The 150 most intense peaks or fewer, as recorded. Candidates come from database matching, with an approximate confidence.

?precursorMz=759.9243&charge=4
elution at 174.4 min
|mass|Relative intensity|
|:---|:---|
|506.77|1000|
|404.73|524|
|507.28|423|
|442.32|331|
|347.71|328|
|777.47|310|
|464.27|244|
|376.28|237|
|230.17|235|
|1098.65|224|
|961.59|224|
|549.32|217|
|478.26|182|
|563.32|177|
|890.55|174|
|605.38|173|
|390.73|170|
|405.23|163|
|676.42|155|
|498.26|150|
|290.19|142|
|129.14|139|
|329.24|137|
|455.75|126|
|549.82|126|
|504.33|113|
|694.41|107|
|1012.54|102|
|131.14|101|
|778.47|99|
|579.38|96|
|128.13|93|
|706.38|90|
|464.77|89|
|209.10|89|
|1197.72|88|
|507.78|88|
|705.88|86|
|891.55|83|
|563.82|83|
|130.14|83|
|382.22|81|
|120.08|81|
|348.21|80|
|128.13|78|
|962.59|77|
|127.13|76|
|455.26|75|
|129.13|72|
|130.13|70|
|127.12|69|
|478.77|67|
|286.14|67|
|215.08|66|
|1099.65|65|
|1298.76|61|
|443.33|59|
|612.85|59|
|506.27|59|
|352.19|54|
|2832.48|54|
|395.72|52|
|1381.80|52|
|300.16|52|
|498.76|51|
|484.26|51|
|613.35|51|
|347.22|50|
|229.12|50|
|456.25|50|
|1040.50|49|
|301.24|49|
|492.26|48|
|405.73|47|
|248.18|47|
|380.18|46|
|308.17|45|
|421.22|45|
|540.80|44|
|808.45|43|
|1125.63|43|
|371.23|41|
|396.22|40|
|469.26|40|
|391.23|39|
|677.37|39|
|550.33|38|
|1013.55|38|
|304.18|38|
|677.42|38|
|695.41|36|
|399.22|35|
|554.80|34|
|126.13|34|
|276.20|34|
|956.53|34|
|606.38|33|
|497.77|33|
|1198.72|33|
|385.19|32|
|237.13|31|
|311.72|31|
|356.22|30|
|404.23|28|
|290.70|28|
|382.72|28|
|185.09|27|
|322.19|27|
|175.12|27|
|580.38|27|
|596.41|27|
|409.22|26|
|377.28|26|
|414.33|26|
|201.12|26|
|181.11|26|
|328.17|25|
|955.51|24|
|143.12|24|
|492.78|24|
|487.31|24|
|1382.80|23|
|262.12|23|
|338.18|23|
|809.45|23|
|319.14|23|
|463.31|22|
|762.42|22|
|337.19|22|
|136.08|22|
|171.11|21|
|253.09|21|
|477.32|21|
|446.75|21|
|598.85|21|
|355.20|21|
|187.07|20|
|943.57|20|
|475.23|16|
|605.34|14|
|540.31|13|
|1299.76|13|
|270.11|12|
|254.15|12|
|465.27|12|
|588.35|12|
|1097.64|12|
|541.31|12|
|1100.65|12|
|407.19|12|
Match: no confident match

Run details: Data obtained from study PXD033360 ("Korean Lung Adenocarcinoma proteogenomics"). Organism: Homo sapiens. Sample conditions: material: lung tissue; clinical group: never-smoker lung adenocarcinoma without EGFR or ALK alteration; extract: tryptic peptides, high-pH reversed-phase fraction, global proteome; fraction: 10. Proteolysis: trypsin. How were the spectra acquired? On Q Exactive, using HCD.